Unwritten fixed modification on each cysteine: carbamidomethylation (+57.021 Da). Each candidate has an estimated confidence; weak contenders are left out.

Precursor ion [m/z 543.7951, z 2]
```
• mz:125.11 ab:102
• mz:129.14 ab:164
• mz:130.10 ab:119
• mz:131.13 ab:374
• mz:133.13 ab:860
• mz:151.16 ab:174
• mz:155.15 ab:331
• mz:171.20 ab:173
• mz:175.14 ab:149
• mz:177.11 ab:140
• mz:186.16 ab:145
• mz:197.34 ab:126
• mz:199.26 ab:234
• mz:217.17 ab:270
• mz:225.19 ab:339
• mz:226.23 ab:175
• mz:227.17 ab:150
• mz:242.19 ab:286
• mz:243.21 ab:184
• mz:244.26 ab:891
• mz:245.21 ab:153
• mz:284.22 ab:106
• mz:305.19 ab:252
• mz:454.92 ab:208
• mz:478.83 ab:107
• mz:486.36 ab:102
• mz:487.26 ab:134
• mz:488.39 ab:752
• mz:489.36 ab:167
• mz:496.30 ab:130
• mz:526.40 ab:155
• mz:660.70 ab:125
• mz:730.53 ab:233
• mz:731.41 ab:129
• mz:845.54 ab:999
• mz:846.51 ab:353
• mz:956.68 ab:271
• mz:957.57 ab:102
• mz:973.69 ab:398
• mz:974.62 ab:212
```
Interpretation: IQDELPFPK (near certain, 99%)
Calculated monoisotopic mass: 1085.5757 Da | Source protein: Long-chain fatty acid--CoA ligase (DR_1692, Q9RTR4) | Residues: 164-172 | Taxon: Deinococcus radiodurans | Neutral mass: 1085.576 Da
Marked peaks: 129.14: y1-H2O, 225.19: b2-NH3, 242.19: b2, 244.26: y2, 486.36: b4, 487.26: y8^2+, 488.39: y4, 489.36: y4 13C, 730.53: y6, 731.41: y6 13C, 845.54: y7, 846.51: y7 13C, 973.69: y8, 974.62: y8 13C

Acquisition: enzyme=trypsin. Tandem mass spectra were obtained by HCD. Fragments were measured at unit resolution, so match them within 0.5 m/z.